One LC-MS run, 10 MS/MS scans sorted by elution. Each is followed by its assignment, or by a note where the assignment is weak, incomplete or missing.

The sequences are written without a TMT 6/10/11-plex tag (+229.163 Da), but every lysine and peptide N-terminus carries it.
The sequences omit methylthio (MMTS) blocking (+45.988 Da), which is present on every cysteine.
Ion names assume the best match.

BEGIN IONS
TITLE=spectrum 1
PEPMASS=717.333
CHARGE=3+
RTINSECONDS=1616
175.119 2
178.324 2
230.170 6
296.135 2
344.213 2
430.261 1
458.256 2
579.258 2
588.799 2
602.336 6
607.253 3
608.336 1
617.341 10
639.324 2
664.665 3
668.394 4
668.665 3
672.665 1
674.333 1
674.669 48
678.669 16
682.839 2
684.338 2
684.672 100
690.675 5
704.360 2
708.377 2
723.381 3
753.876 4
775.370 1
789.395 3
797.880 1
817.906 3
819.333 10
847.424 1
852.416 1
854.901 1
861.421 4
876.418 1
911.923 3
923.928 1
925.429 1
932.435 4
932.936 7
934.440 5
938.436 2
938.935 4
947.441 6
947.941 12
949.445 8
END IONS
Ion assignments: 175.119 is y1 | 344.213 is b1 | 458.256 is b2 | 607.253 is b3 | 819.333 is b5 | 588.799 is b6²⁺ | 639.324 is b7²⁺ | 682.839 is b8²⁺ | 753.876 is b10²⁺ | 789.395 is b11²⁺ | 817.906 is b12²⁺ | 775.370 is y9-H3PO4 | 876.418 is y10-H3PO4 | 617.341 is y11-H3PO4²⁺ | 723.381 is y13-H3PO4²⁺ | 797.880 is y14-H3PO4²⁺ | 854.901 is y15-H3PO4²⁺ | 852.416 is b13-H3PO4²⁺ | 430.261 is a2 | 579.258 is a3 | 684.672 is precursor-H3PO4³⁺ | 230.170 is intact tag
Suggested sequence: NNCPDKTSAAAGS[+79.9663]SSR
Chance of being right: 40%
Next best: NNCPDKTSAAAGSSS[+79.9663]R [30%]; NNCPDKTSAAAGSS[+79.9663]SR [25%]
The fragments leave the site open.

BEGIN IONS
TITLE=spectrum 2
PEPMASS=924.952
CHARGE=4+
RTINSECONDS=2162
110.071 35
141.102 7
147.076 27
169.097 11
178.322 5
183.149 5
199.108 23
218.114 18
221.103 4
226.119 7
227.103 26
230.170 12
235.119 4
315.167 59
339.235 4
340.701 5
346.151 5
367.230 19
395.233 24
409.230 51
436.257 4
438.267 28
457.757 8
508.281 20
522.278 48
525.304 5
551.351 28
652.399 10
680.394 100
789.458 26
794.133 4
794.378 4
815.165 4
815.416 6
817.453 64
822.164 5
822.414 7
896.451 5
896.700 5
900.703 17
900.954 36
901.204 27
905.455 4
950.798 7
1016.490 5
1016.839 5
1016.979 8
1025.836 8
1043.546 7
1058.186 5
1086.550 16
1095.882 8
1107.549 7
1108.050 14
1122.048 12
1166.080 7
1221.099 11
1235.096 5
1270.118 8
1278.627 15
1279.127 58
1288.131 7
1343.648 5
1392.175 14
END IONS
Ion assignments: 147.076 is y1 | 218.114 is y2 | 315.167 is y3 | 525.304 is y5 | 367.230 is b1 | 438.267 is b2 | 551.351 is b3 | 680.394 is b4 | 340.701 is b4²⁺ | 817.453 is b5 | 409.230 is b5²⁺ | 457.757 is b6²⁺ | 1043.546 is b7 | 522.278 is b7²⁺ | 508.281 is y5-NH3 | 1278.627 is y24-H3PO4²⁺ | 339.235 is a1 | 652.399 is a4 | 789.458 is a5 | 141.102 is int(PA-CO) | 169.097 is int(PA) | 199.108 is int(PE-CO) | 226.119 is int(PQ) | 227.103 is int(PE) | 235.119 is int(HP) | 436.257 is int(PQPI) | 110.071 is imm(H) | 230.170 is intact tag
Suggested sequence: HALEHPEPESEQNGLERPGSGRET[+79.9663]PQPIPAQ
Chance of being right: 60%
Next best: HALEHPEPES[+79.9663]EQNGLERPGSGRETPQPIPAQ [15%]; HALEHPEPESEQNGLERPGS[+79.9663]GRETPQPIPAQ [15%]
The fragments leave the site open.

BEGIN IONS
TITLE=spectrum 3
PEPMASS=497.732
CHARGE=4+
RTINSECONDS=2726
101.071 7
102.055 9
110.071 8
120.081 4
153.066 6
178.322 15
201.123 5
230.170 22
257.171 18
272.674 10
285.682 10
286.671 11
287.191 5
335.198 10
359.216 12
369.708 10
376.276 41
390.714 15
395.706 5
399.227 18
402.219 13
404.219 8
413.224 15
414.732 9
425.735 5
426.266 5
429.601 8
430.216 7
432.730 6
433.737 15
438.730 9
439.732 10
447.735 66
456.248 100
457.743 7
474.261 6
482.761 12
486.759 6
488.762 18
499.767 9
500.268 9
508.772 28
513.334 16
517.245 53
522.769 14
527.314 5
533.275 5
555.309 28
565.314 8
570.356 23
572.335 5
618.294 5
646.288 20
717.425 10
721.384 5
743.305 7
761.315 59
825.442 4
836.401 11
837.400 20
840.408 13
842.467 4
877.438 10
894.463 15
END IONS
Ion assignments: 376.276 is y1 | 513.334 is y2 | 257.171 is y2²⁺ | 570.356 is y3 | 285.682 is y3²⁺ | 717.425 is y4 | 359.216 is y4²⁺ | 474.261 is y6²⁺ | 287.191 is b1 | 402.219 is b2 | 517.245 is b3 | 646.288 is b4 | 761.315 is b5 | 414.732 is y5-H2O²⁺ | 508.772 is y7-H3PO4²⁺ | 565.314 is y8-H3PO4²⁺ | 743.305 is b5-H2O | 618.294 is a4 | 102.055 is imm(E) | 110.071 is imm(H) | 120.081 is imm(F) | 230.170 is intact tag
Suggested sequence: GDDEDIS[+79.9663]TEFGHK
Chance of being right: 90%
Next best: GDDEDIST[+79.9663]EFGHK [5%]
The fragments leave the site open.

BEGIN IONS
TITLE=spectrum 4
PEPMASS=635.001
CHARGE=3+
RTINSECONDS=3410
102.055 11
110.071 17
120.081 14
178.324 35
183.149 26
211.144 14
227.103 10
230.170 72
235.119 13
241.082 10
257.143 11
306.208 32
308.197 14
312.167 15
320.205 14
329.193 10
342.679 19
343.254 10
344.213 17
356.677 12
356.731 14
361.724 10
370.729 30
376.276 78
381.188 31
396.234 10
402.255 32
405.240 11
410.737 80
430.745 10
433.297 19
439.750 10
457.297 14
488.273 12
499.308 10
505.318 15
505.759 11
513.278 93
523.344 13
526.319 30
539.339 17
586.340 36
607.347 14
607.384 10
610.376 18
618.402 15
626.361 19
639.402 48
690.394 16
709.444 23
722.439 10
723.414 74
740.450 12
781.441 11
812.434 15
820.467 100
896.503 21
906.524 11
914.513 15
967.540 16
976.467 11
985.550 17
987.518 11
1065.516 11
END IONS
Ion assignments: 329.193 is y3 | 513.278 is y5 | 257.143 is y5²⁺ | 626.361 is y6 | 723.414 is y7 | 820.467 is y8 | 410.737 is y8²⁺ | 344.213 is b1 | 457.297 is b2 | 312.167 is y3-NH3 | 526.319 is b3-H3PO4 | 639.402 is b4-H3PO4 | 740.450 is b5-H3PO4 | 914.513 is b7-H3PO4 | 985.550 is b8-H3PO4 | 1065.516 is b8-H2O | 308.197 is int(PPL) | 230.170 is intact tag
Suggested sequence: NLS[+79.9663]LTSSAPPLPSPGR
Chance of being right: 98%

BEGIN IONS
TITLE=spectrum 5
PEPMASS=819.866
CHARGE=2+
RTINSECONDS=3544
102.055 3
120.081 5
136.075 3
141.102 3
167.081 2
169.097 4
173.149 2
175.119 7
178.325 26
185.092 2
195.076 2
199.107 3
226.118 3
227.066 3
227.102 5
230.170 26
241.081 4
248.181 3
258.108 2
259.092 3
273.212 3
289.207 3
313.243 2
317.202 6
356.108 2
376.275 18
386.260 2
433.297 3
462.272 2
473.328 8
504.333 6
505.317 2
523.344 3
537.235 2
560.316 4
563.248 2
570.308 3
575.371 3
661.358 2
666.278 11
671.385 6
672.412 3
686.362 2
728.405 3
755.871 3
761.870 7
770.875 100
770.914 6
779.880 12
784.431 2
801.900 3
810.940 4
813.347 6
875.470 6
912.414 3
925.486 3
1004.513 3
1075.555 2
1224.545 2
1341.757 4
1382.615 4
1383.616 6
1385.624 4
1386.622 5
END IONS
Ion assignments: 175.119 is y1 | 560.316 is y5 | 317.202 is b1 | 537.235 is b3 | 666.278 is b4 | 813.347 is b5 | 912.414 is b6 | 728.405 is y7-H3PO4 | 875.470 is y8-H3PO4 | 1004.513 is y9-H3PO4 | 1075.555 is y10-H3PO4 | 1224.545 is y11-H3PO4 | 289.207 is a1 | 770.875 is precursor-H3PO4²⁺ | 102.055 is imm(E) | 120.081 is imm(F) | 230.170 is intact tag
Suggested sequence: SCAEFVS[+79.9663]GSQLR
Chance of being right: 90%
Next best: SCAEFVSGS[+79.9663]QLR [5%]
The fragments leave the site open.

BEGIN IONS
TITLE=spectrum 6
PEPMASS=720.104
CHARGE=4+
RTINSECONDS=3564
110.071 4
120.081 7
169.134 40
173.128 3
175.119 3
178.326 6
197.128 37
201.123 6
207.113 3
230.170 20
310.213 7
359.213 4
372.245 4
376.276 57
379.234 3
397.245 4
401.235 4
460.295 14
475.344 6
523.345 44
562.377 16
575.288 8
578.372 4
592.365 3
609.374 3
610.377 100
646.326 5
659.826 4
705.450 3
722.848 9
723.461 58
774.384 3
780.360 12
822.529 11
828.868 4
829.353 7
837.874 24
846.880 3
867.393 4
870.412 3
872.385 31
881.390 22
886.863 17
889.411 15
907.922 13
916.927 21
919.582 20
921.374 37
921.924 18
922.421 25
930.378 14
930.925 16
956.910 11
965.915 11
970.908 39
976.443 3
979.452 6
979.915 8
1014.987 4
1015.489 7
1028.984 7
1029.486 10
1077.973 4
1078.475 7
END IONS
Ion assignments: 376.276 is y1 | 523.345 is y2 | 610.377 is y3 | 723.461 is y4 | 822.529 is y5 | 919.582 is y6 | 460.295 is y6²⁺ | 359.213 is b1 | 575.288 is b3 | 646.326 is b4 | 774.384 is b5 | 889.411 is b6 | 976.443 is b7 | 659.826 is b10²⁺ | 829.353 is b13²⁺ | 886.863 is b14²⁺ | 930.378 is b15²⁺ | 979.915 is b16²⁺ | 1077.973 is b18²⁺ | 592.365 is y3-H2O | 705.450 is y4-H2O | 872.385 is b6-NH3 | 722.848 is b12-H3PO4²⁺ | 780.360 is b13-H3PO4²⁺ | 837.874 is b14-H3PO4²⁺ | 881.390 is b15-H3PO4²⁺ | 921.374 is b15-H2O²⁺ | 930.925 is b16-H3PO4²⁺ | 970.908 is b16-H2O²⁺ | 979.452 is b17-H3PO4²⁺ | 1028.984 is b18-H3PO4²⁺ | 169.134 is int(VP-CO) | 173.128 is int(IS-CO) | 197.128 is int(VP) | 201.123 is int(IS) | 310.213 is int(PVI) | 397.245 is int(PVIS) | 120.081 is imm(F) | 230.170 is intact tag | 1029.486 is b18-H3PO4²⁺ M+1 | 1078.475 is b18²⁺ M+1
Suggested sequence: ESEAQDSVSRGS[+79.9663]DDSVPVISFK
Chance of being right: 75%
Next best: ESEAQDSVS[+79.9663]RGSDDSVPVISFK [20%]
The fragments leave the site open.

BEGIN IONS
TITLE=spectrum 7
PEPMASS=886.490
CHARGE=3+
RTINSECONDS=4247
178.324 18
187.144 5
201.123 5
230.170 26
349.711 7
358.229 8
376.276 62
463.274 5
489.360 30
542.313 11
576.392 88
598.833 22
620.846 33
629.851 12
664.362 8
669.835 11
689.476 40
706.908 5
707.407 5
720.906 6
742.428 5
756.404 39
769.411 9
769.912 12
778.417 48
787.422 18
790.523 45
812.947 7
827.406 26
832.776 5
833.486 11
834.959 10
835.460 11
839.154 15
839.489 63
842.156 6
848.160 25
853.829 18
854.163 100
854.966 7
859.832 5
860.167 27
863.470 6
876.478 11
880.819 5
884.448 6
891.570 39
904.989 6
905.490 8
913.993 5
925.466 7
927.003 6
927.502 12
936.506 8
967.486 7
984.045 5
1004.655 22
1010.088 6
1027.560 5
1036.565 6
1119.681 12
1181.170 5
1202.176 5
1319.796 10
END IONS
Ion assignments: 376.276 is y1 | 489.360 is y2 | 576.392 is y3 | 689.476 is y4 | 790.523 is y5 | 891.570 is y6 | 1004.655 is y7 | 1119.681 is y8 | 1319.796 is y10 | 358.229 is b1 | 669.835 is b9²⁺ | 827.406 is b12²⁺ | 542.313 is b3-H3PO4 | 349.711 is b4-H3PO4²⁺ | 463.274 is b6-H3PO4²⁺ | 620.846 is b9-H3PO4²⁺ | 664.362 is b10-H3PO4²⁺ | 720.906 is b11-H3PO4²⁺ | 778.417 is b12-H3PO4²⁺ | 834.959 is b13-H3PO4²⁺ | 925.466 is b14-H2O²⁺ | 853.829 is precursor-H3PO4³⁺ | 880.819 is precursor-NH3³⁺ | 201.123 is int(VT) | 230.170 is intact tag | 835.460 is b13-H3PO4²⁺ M+1
Suggested sequence: QTT[+79.9663]RINVTDSLDLTTLSIK
Chance of being right: 55%
Next best: QT[+79.9663]TRINVTDSLDLTTLSIK [40%]
The fragments leave the site open.

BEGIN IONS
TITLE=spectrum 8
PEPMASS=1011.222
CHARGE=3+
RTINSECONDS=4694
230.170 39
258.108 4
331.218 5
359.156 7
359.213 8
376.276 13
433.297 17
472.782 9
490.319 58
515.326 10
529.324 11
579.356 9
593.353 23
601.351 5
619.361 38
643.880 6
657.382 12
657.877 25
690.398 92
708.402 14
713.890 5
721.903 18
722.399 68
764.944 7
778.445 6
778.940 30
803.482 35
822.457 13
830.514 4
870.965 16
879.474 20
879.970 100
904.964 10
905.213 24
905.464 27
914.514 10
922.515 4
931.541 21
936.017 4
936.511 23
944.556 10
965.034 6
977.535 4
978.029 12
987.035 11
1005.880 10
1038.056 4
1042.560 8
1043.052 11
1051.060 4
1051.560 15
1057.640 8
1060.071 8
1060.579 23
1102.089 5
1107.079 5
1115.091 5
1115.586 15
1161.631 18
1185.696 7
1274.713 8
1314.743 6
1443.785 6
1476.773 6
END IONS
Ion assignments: 376.276 is y1 | 433.297 is y2 | 490.319 is y3 | 619.361 is y4 | 690.398 is y5 | 803.482 is y6 | 931.541 is y7 | 1060.579 is y8 | 1161.631 is y9 | 1274.713 is y10 | 1476.773 is y12 | 359.213 is b1 | 830.514 is b3 | 944.556 is b4 | 472.782 is b4²⁺ | 1057.640 is b5 | 529.324 is b5²⁺ | 1185.696 is b6 | 593.353 is b6²⁺ | 657.382 is b7²⁺ | 721.903 is b8²⁺ | 778.445 is b9²⁺ | 879.474 is b11²⁺ | 936.017 is b12²⁺ | 1051.060 is b14²⁺ | 1115.091 is b15²⁺ | 601.351 is y4-H2O | 914.514 is y7-NH3 | 870.965 is b11-NH3²⁺ | 977.535 is b13-H2O²⁺ | 978.029 is b13-NH3²⁺ | 331.218 is a1 | 258.108 is int(QE) | 359.156 is int(TEQ) | 230.170 is intact tag
Suggested sequence: ENKNLQQEISDLTEQIAEGGK
Chance of being right: 99%

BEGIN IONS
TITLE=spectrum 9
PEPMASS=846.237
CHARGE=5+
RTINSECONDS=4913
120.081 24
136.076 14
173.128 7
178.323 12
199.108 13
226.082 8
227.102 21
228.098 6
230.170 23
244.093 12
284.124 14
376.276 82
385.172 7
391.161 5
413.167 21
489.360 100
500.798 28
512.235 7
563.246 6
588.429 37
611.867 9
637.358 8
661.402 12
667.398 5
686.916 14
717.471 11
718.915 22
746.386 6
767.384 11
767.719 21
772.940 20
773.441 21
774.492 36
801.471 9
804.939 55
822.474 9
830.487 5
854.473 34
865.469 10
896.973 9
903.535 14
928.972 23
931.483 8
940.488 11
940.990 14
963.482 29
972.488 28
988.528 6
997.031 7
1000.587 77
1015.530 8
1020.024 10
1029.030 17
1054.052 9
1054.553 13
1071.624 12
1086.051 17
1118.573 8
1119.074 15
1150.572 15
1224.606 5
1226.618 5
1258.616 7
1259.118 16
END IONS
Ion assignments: 376.276 is y1 | 489.360 is y2 | 588.429 is y3 | 717.471 is y4 | 774.492 is y5 | 903.535 is y6 | 1000.587 is y7 | 500.798 is y7²⁺ | 1071.624 is y8 | 637.358 is b3 | 865.469 is b5 | 611.867 is b6²⁺ | 661.402 is b7²⁺ | 718.915 is b8²⁺ | 804.939 is b10²⁺ | 854.473 is b11²⁺ | 928.972 is b12²⁺ | 972.488 is b13²⁺ | 1029.030 is b14²⁺ | 1086.051 is b15²⁺ | 1150.572 is b16²⁺ | 801.471 is b5-CH4SO | 963.482 is b13-H2O²⁺ | 1020.024 is b14-H2O²⁺ | 1258.616 is b18-H2O²⁺ | 1259.118 is b18-NH3²⁺ | 199.108 is int(PE-CO) | 226.082 is int(NE-H2O) | 227.102 is int(PE) | 244.093 is int(NE) | 284.124 is int(PEG) | 391.161 is int(NEF) | 413.167 is int(PEGE) | 512.235 is int(PEGEV) | 120.081 is imm(F) | 136.076 is imm(Y) | 230.170 is intact tag
Suggested sequence: M[+15.9949]FIIDKVDGDVCSLNEFSITGSTYAPEGEVLK
Chance of being right: 99%

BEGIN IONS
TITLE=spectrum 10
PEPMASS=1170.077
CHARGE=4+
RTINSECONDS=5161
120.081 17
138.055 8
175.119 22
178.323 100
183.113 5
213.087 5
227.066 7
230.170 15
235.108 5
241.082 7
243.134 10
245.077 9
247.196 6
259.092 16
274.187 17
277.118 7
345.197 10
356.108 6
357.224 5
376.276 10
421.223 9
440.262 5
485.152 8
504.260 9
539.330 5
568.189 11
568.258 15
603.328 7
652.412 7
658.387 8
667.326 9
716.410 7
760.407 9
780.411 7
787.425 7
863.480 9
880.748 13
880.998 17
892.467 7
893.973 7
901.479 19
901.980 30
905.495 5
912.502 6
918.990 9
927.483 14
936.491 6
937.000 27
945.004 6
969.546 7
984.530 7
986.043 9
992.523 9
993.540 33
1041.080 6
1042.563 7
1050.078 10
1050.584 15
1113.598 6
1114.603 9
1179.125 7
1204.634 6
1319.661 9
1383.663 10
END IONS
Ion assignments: 175.119 is y1 | 274.187 is y2 | 421.223 is y3 | 568.258 is y4 | 667.326 is y5 | 780.411 is y6 | 927.483 is y7 | 760.407 is b5 | 658.387 is b8²⁺ | 787.425 is b10²⁺ | 901.479 is b12²⁺ | 937.000 is b13²⁺ | 993.540 is b14²⁺ | 1050.078 is b15²⁺ | 1114.603 is b16²⁺ | 1179.125 is b17²⁺ | 357.224 is y3-CH4SO | 892.467 is b12-H2O²⁺ | 984.530 is b14-H2O²⁺ | 1041.080 is b15-H2O²⁺ | 120.081 is imm(F) | 230.170 is intact tag | 901.980 is b12²⁺ M+1 | 1050.584 is b15²⁺ M+1
Suggested sequence: MLGQTPTKEELDAIIEEVDEDGSGTIDFEEFLVM[+15.9949]M[+15.9949]VR
Chance of being right: 90%

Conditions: Source species: Mus musculus. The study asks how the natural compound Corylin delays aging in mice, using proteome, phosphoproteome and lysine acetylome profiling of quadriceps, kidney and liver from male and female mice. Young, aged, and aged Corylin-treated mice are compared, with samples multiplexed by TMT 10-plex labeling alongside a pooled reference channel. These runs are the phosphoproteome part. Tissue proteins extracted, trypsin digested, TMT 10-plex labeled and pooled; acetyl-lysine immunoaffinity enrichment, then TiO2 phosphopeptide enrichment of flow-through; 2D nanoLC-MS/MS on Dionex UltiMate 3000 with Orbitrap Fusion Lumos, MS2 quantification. Recorded for this sample: strain: C57BL/6J; material: quadriceps muscle; extract: TiO2 phosphopeptide enrichment (acetyl-lysine flow-through); sex: male; mixed groups: young, aged, aged + Corylin, pooled reference. Proteins were subjected to digestion with trypsin. Which instrument? Orbitrap Fusion Lumos.